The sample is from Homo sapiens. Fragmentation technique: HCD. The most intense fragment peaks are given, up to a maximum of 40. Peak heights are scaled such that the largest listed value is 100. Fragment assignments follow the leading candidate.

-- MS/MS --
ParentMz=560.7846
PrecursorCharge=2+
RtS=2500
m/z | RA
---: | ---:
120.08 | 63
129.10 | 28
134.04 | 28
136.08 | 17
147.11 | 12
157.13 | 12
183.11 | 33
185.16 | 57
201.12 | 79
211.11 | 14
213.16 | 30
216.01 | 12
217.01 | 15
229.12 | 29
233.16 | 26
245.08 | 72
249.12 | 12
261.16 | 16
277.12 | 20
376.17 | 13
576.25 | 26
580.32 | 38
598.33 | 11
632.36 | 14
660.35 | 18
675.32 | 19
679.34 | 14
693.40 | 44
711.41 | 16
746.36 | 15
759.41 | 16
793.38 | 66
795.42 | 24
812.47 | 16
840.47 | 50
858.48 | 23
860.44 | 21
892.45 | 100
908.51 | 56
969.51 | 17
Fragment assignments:
892.45	y7+
201.12	a2+
245.08	y2-H2O+
793.38	y6+
120.08	Imm-F
840.47	b7-H2O+
693.40	b6-H2O+
580.32	b5-H2O+
229.12	b2+
134.04	y1+
233.16	LF-CO internal
858.48	b7+
277.12	FE internal
969.51	b8-H2O+
711.41	b6+
261.16	LF internal
211.11	b2-H2O+
679.34	y5+
249.12	FE-CO internal
598.33	b5+
Leading candidate: EVVNRLFED, near certain, 99%
Modified residues: none; Calculated mass: 1119.5560 Da; Explained intensity: 62%; Measured neutral mass: 1119.555 Da